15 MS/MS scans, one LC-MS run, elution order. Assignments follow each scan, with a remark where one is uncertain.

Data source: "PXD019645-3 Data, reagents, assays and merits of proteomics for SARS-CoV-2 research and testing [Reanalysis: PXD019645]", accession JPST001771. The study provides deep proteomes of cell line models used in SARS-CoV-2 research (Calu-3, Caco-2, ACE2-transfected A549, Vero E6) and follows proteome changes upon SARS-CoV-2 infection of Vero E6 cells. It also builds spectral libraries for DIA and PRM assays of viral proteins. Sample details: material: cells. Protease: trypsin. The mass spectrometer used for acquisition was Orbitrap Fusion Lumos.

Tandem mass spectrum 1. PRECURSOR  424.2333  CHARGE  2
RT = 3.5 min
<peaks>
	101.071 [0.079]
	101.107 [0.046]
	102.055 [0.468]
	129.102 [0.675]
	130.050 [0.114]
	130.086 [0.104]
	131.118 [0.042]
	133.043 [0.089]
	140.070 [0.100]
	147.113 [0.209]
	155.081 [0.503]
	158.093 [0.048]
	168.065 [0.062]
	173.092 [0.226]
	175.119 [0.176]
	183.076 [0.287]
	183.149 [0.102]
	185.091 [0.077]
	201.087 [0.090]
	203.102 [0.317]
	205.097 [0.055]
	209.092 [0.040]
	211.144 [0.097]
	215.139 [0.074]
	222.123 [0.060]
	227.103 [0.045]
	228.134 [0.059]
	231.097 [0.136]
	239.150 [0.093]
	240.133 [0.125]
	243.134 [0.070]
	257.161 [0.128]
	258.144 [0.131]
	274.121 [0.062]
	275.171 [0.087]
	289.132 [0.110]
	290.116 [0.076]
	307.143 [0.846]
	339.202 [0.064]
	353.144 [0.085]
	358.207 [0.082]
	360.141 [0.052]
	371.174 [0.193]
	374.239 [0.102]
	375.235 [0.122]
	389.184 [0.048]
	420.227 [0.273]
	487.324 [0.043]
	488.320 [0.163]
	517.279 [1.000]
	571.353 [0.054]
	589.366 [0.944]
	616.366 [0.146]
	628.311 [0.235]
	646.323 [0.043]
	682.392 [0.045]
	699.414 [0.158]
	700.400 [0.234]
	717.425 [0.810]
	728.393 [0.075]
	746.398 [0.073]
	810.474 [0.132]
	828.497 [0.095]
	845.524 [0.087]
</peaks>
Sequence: no reliable match

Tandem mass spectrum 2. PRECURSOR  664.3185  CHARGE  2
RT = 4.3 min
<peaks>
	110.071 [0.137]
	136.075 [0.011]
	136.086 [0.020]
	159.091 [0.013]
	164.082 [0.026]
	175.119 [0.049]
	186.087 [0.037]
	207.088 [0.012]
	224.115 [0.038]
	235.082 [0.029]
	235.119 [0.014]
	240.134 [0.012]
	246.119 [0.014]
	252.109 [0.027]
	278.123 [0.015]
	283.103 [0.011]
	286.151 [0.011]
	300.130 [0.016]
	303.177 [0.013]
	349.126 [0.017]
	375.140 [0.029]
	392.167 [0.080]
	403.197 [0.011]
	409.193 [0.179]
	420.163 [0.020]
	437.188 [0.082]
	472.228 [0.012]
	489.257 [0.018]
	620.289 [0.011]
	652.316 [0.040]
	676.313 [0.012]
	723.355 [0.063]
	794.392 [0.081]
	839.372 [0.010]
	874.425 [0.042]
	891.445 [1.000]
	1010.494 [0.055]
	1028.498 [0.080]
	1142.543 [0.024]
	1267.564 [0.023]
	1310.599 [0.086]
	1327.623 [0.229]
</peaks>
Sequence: ANNHPAAYWQR
Certainty: very high
Modifications: none; Calculated mass: 1326.6218 Da; Mass error: +0.5 ppm
Annotated peaks: H immonium (110.071) | Y immonium (136.075) | W immonium (159.091) | y1 (175.119) | b2 (186.087) | internal-NH-28 (224.115) | internal-HP (235.119) | internal-PAA (240.134) | internal-NH (252.109) | b3-17 (283.103) | y2-17 (286.151) | b3 (300.130) | y2 (303.177) | internal-PAAY (403.197) | a4 (409.193) | b4-17 (420.163) | b4 (437.188) | y3-17 (472.228) | y3 (489.257) | y10-17^2 (620.289) | y4 (652.316) | b7 (676.313) | y5 (723.355) | y6 (794.392) | b8 (839.372) | y7-17 (874.425) | y7 (891.445) | y8 (1028.498) | y9 (1142.543) | precursor (1327.623)

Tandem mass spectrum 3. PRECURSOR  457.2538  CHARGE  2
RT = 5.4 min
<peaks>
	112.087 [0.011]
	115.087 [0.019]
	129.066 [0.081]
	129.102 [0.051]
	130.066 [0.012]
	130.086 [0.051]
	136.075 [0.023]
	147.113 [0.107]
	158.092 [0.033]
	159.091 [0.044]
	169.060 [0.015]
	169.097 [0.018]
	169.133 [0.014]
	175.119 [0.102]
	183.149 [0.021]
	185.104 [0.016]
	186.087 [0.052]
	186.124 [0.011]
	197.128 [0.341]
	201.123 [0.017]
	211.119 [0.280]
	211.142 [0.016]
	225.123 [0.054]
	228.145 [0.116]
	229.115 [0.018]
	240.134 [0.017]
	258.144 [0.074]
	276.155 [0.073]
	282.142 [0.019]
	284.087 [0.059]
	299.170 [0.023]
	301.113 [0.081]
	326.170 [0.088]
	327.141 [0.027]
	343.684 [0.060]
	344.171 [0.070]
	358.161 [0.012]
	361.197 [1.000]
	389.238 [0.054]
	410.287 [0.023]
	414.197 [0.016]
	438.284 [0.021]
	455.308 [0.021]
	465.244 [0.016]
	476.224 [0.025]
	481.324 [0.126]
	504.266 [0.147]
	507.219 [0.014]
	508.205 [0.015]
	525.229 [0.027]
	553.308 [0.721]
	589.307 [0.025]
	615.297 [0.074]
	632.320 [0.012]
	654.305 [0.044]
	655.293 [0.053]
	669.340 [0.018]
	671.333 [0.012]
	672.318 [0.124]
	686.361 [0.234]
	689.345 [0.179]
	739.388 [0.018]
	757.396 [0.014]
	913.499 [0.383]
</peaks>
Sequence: ARPLDWR
Certainty: very high
Modifications: none; Calculated mass: 912.4930 Da; Mass error: +0.1 ppm
Annotated peaks: R-17 immonium (112.087) | y1-17 (158.092) | W immonium (159.091) | y1 (175.119) | internal-PL-28 (183.149) | b2-17 (211.119) | internal-PL (211.142) | b2 (228.145) | internal-PLD (326.170) | y5^2 (343.684) | y2-17 (344.171) | y2 (361.197) | a4 (410.287) | b4 (438.284) | y3 (476.224) | b5 (553.308) | y4 (589.307) | y5-17 (669.340) | y5 (686.361) | b6 (739.388) | precursor (913.499)

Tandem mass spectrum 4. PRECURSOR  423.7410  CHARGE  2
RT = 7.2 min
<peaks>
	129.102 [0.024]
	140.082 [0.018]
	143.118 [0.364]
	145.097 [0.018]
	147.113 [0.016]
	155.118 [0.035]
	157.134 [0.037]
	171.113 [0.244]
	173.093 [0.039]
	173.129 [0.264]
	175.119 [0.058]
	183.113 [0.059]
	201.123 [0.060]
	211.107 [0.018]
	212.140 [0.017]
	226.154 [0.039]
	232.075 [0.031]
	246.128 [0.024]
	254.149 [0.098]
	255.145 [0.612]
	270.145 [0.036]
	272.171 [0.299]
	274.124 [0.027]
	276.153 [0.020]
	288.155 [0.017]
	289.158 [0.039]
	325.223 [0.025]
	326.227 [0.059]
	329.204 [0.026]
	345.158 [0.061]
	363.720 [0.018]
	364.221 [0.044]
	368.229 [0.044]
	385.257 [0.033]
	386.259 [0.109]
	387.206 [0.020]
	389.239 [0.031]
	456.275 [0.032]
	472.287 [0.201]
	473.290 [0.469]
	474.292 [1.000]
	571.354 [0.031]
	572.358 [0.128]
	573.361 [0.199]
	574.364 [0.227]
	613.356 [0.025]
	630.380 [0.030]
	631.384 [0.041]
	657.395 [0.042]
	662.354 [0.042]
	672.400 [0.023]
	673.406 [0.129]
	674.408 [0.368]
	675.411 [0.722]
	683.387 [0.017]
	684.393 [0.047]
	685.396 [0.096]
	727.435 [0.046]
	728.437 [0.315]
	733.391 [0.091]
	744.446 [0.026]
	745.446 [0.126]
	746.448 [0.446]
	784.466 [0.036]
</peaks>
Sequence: IAC[+57.0215]LLEK
Certainty: high
Modifications: carbamidomethylation on C3; Calculated mass: 845.4681 Da; Mass error: -0.7 ppm
Annotated peaks: y1-18 (129.102) | y1 (147.113) | a2 (157.134) | y2 (276.153) | b3 (345.158) | y3 (389.239) | y5 (662.354) | y6 (733.391)

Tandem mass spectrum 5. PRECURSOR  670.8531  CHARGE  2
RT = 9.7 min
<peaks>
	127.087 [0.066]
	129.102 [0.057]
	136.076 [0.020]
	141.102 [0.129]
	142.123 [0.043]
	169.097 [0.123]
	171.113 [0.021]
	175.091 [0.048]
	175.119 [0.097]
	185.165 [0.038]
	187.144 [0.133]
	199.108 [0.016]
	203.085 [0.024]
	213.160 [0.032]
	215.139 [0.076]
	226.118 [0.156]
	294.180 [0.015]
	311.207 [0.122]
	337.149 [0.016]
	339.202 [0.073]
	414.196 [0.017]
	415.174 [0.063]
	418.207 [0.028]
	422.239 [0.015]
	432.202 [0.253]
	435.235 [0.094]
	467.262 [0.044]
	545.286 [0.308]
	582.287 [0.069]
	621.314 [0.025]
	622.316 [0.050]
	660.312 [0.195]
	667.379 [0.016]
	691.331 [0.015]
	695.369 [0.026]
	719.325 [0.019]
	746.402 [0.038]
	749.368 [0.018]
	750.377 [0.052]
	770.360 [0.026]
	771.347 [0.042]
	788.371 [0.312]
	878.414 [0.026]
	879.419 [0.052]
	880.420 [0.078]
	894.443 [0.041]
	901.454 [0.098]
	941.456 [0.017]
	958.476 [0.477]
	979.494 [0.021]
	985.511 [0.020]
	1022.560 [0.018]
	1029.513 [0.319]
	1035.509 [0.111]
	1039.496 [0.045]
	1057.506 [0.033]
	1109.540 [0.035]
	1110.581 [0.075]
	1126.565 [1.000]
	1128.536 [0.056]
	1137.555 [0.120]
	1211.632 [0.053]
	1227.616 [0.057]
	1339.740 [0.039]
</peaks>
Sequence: ITPAGLQDLPC[+57.0215]R
Certainty: very high
Modifications: carbamidomethylation on C11; Calculated mass: 1339.6918 Da; Mass error: -0.1 ppm
Annotated peaks: internal-PA-28 (141.102) | internal-PA (169.097) | internal-GL (171.113) | y1 (175.119) | a2 (187.144) | internal-TP (199.108) | b2 (215.139) | internal-PAG (226.118) | b3-18 (294.180) | internal-PAGL (339.202) | internal-GLQD (414.196) | y3-17 (415.174) | b5-18 (422.239) | y3 (432.202) | internal-PAGLQ (467.262) | y4 (545.286) | internal-PAGLQD (582.287) | y5 (660.312) | y6-18 (770.360) | y6-17 (771.347) | y6 (788.371) | y7 (901.454) | y8-17 (941.456) | y8 (958.476) | y9 (1029.513) | y10-17 (1109.540) | y10 (1126.565) | y11 (1227.616)

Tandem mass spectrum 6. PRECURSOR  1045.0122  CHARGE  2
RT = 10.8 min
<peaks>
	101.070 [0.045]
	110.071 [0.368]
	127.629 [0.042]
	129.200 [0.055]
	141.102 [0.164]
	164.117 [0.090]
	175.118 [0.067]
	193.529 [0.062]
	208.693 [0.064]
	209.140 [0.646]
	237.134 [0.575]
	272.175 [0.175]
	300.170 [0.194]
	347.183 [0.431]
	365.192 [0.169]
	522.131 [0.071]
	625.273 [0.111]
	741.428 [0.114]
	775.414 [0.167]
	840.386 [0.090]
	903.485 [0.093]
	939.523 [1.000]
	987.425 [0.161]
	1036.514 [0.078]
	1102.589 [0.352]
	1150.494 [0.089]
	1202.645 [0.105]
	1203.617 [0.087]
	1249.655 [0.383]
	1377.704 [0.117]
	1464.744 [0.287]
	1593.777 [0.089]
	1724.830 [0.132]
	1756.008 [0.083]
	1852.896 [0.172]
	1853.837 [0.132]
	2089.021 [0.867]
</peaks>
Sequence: HVQMESQFYPTPNEIIR
Certainty: very high
Modifications: none; Calculated mass: 2088.0099 Da; Mass error: -0.0 ppm
Annotated peaks: Q immonium (101.070) | H immonium (110.071) | y1 (175.118) | a2 (209.140) | b2 (237.134) | b3-18 (347.183) | b3 (365.192) | b5 (625.273) | y6 (741.428) | y8 (939.523) | b8 (987.425) | y9 (1102.589) | b9 (1150.494) | y10 (1249.655) | y11 (1377.704) | y12 (1464.744) | y13 (1593.777) | y14 (1724.830) | y15 (1852.896) | precursor (2089.021)

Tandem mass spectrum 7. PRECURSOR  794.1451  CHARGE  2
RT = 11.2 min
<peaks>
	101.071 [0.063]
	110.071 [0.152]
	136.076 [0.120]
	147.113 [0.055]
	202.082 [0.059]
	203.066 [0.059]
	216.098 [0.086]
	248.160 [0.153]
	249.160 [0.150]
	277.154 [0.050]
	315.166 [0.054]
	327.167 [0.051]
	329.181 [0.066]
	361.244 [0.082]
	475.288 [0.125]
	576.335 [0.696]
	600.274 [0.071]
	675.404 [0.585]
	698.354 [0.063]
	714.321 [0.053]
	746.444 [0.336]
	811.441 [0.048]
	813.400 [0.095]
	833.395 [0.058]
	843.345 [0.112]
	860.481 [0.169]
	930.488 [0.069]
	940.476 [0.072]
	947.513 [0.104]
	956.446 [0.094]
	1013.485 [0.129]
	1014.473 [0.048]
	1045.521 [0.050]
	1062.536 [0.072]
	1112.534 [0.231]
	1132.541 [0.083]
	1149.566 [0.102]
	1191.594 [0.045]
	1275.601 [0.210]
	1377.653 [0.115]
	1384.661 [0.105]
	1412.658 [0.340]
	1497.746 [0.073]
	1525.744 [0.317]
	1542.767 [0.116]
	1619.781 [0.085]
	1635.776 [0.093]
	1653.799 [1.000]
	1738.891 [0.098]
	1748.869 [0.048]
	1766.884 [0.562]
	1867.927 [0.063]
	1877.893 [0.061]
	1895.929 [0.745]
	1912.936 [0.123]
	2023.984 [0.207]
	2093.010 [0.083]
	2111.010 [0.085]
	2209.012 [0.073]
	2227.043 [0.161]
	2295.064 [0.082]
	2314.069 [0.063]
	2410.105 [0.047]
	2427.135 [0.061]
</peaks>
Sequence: none found

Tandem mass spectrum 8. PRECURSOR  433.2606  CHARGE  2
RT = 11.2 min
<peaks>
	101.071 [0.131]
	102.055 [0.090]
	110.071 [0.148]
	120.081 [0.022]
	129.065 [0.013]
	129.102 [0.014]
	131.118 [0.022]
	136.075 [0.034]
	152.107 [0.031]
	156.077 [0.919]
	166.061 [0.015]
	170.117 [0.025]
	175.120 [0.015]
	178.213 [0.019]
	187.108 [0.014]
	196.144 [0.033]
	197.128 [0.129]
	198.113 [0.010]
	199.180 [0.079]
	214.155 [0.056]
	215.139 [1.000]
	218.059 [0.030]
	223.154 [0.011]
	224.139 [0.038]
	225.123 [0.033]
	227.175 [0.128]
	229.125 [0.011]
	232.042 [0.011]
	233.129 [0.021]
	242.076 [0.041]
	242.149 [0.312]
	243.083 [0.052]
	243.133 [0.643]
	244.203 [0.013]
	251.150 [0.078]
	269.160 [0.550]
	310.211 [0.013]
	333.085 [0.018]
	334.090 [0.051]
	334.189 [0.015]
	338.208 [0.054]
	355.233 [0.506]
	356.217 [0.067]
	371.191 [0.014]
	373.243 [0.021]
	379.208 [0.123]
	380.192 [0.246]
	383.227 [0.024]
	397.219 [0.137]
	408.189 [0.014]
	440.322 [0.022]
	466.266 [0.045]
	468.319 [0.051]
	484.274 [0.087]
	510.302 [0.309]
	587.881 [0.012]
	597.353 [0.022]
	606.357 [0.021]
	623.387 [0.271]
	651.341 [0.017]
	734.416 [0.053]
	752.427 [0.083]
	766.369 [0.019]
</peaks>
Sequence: unknown

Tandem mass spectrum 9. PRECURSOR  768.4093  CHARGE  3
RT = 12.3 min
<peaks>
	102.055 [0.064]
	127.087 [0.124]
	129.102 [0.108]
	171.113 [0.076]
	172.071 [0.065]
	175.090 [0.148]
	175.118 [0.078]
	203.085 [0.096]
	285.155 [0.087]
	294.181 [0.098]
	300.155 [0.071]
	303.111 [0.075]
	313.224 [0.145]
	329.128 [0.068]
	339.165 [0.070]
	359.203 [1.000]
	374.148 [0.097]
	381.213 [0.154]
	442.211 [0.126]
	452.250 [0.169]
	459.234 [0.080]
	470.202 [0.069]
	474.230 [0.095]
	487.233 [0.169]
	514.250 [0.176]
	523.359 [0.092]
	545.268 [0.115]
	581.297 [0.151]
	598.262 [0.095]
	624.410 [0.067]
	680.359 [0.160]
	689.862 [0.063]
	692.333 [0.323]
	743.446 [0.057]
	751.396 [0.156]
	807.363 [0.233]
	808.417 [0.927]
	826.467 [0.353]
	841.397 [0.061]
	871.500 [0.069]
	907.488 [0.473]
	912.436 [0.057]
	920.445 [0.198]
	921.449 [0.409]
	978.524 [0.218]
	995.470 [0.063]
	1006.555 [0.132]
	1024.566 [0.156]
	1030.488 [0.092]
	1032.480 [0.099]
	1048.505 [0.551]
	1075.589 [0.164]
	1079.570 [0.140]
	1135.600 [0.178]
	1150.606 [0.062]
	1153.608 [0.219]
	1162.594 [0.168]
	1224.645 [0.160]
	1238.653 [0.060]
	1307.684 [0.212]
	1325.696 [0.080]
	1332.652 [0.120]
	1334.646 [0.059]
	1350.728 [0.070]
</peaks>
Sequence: none found

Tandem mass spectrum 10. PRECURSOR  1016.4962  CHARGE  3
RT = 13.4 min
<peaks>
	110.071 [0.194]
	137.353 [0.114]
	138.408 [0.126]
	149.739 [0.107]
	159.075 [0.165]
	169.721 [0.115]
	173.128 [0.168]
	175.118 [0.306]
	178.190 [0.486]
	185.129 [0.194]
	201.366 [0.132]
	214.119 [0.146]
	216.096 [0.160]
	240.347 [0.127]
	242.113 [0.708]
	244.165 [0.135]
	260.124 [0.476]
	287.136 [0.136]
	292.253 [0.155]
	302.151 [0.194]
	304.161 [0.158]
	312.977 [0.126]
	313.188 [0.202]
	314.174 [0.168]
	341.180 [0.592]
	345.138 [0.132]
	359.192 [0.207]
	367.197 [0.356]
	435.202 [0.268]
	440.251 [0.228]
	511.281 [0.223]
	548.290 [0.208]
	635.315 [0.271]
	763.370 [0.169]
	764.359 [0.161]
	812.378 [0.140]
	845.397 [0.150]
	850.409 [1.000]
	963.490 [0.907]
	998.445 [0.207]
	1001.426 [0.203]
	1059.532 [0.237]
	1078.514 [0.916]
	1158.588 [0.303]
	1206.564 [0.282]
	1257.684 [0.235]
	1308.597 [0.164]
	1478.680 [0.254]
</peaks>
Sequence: TGTVVALEVDHFSNVGNTQDLSQSIMER
Certainty: very high
Modifications: none; Calculated mass: 3046.4666 Da; Mass error: +0.1 ppm
Annotated peaks: H immonium (110.071) | b2 (159.075) | y1 (175.118) | internal-AL (185.129) | internal-NV (214.119) | internal-NT (216.096) | b3-18 (242.113) | b3 (260.124) | y2-17 (287.136) | y2 (304.161) | b4-18 (341.180) | internal-TQD (345.138) | b4 (359.192) | y3 (435.202) | b5-18 (440.251) | b6-18 (511.281) | y4 (548.290) | y5 (635.315) | y6 (763.370) | y7 (850.409) | y8 (963.490) | y9 (1078.514) | y10 (1206.564) | y13 (1478.680)

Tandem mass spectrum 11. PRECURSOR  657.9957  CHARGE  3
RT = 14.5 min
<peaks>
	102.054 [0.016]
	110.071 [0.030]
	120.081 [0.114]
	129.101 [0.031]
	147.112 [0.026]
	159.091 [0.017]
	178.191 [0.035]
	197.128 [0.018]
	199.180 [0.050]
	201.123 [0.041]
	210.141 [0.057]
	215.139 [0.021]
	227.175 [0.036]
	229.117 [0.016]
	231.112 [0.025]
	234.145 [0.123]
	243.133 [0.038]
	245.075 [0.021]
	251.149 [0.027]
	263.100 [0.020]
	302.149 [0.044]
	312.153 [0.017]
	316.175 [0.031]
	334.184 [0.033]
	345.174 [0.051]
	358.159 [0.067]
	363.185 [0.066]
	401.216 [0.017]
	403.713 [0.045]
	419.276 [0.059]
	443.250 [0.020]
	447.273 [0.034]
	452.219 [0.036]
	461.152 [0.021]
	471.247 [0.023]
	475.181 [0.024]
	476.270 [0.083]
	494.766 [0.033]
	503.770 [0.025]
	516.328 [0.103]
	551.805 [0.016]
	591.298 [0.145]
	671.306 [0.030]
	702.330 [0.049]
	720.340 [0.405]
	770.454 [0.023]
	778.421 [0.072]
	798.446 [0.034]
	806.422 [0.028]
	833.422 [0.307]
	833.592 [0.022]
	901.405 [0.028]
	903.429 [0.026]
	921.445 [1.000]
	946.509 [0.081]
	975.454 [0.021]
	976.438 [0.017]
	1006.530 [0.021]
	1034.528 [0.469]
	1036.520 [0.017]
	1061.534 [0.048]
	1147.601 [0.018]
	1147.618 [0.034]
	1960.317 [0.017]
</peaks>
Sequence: unknown

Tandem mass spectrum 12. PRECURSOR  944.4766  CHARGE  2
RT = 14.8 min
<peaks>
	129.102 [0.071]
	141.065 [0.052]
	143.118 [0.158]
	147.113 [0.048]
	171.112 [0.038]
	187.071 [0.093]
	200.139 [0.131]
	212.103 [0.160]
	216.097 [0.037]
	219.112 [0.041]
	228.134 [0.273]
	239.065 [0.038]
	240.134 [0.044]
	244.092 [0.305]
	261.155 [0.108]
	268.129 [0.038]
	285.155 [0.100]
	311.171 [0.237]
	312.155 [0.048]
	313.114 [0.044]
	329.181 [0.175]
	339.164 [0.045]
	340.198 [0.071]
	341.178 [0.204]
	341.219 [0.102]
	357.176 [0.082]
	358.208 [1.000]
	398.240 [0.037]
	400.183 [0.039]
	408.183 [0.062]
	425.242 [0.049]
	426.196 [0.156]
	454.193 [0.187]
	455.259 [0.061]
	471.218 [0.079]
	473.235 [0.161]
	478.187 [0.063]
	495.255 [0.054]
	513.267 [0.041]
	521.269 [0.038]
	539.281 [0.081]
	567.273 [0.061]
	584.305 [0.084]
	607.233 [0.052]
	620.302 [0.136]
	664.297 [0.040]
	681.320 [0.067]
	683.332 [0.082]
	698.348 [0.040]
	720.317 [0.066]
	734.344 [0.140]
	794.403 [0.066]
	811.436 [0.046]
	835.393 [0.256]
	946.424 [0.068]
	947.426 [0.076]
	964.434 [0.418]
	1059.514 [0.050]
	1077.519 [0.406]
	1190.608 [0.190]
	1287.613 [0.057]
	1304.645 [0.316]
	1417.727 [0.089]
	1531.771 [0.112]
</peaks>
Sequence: none found

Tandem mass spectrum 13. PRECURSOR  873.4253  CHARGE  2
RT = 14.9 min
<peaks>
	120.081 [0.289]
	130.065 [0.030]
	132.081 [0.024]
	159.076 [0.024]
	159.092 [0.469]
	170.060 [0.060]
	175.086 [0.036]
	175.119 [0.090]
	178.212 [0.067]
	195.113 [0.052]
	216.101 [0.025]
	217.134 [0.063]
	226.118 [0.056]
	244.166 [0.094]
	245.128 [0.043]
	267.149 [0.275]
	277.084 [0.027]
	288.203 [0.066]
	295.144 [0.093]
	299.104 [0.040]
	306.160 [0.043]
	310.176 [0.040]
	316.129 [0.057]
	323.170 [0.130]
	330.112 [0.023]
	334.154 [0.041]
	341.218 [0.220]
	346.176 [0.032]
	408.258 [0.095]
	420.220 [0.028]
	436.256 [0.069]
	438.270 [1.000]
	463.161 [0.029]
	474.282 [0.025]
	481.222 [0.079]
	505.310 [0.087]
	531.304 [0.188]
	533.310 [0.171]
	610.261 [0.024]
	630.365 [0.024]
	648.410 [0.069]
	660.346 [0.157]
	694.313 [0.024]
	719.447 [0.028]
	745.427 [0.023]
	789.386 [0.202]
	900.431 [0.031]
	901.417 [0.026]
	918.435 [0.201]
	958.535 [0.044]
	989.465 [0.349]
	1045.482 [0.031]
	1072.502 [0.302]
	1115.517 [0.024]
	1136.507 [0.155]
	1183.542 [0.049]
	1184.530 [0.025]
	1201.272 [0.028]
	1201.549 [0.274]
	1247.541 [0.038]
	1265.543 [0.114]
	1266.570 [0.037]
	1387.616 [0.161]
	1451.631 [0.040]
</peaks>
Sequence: unassigned

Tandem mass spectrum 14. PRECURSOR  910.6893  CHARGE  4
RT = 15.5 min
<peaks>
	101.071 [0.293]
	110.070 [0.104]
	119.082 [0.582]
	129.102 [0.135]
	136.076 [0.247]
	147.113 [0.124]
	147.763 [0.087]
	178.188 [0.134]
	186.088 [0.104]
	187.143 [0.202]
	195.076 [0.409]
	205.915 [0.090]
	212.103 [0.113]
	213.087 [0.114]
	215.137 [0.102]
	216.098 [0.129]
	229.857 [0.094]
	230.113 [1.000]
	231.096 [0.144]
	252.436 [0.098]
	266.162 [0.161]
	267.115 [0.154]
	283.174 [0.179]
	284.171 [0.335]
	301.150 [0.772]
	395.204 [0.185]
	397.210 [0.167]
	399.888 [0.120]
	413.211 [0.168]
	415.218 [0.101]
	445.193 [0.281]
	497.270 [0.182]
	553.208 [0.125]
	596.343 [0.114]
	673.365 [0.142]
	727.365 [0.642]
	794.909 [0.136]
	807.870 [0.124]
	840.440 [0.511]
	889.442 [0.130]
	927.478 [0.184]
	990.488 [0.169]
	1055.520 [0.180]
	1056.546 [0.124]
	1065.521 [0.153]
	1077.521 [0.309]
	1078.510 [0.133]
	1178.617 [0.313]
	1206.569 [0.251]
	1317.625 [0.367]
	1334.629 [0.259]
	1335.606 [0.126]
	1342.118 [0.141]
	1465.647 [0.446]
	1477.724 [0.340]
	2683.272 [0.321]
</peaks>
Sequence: TQALTEVDVPGKDVTELSQYMQESTSEFLEHK
Certainty: high
Modifications: none; Calculated mass: 3638.7298 Da; Mass error: -0.5 ppm
Annotated peaks: Q immonium (101.071) | H immonium (110.070) | y1-18 (129.102) | Y immonium (136.076) | y1 (147.113) | internal-LT-28 (187.143) | b2-18 (212.103) | b2-17 (213.087) | internal-LT (215.137) | internal-SQ (216.098) | b2 (230.113) | internal-TE (231.096) | y2-18 (266.162) | internal-PGK (283.174) | y2 (284.171) | b3 (301.150) | y3-18 (395.204) | b4-17 (397.210) | y3 (413.211) | internal-ALTE (415.218) | internal-TEVD (445.193) | b5-18 (497.270) | y5 (673.365) | y7 (889.442) | y8 (990.488) | y9 (1077.521) | y10 (1206.569) | y11 (1334.629) | y23^2 (1342.118) | y12 (1465.647) | y23 (2683.272)

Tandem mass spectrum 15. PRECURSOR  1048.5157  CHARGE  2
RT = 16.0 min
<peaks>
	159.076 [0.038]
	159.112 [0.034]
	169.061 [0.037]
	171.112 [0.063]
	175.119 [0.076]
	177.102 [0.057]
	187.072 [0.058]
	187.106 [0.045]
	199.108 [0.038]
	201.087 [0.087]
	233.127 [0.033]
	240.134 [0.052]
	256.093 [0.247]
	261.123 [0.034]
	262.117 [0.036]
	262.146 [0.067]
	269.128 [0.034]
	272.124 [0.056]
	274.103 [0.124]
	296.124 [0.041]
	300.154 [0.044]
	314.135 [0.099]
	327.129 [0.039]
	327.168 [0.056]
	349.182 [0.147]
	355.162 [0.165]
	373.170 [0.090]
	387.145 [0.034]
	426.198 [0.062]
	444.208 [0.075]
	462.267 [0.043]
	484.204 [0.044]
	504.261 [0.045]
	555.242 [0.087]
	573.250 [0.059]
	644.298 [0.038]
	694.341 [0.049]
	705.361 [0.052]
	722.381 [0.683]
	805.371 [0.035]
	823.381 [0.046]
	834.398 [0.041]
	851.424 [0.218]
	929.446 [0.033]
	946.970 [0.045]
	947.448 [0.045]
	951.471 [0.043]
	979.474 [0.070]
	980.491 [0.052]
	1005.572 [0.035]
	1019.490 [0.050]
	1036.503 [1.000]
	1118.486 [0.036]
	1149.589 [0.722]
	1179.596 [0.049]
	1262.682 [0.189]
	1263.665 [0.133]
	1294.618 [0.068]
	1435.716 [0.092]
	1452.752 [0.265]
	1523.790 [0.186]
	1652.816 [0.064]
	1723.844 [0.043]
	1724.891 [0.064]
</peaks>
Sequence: unknown